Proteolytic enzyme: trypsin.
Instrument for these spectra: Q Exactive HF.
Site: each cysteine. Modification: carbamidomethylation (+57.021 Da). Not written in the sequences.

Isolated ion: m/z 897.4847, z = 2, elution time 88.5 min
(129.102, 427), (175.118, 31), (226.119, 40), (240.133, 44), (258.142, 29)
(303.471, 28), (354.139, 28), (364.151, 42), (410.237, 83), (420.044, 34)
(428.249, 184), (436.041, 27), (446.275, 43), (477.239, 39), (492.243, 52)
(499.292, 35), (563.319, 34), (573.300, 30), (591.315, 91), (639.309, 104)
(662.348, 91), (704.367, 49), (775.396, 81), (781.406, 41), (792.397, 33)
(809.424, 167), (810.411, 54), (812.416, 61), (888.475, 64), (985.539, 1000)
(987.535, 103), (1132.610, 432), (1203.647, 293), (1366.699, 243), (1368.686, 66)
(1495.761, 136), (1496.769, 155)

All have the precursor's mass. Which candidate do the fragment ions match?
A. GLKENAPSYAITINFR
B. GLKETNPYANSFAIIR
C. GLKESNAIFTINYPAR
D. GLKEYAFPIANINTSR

GLKEYAFPIANINTSR (D).

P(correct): 0.99
Peaks accounted for: y9 (985.54) | y10 (1132.61) | y11 (1203.65) | y12 (1366.70) | b4 (428.25) | b7 (809.42) | y13 M+1 (1496.77) | y13 (1495.76) | b6 (662.35) | b5 (591.32) | b4-H2O (410.24) | y7 (775.40) | y8 (888.48) | y14^2 (812.42) | b15^2 (810.41) | int(KEYA) (492.24) | y6 (704.37) | int(KE-H2O) (240.13) | int(EYA) (364.15) | y4 (477.24) | a5 (563.32) | b7-NH3 (792.40) | y1 (175.12) | b5-H2O (573.30) | int(KE) (258.14)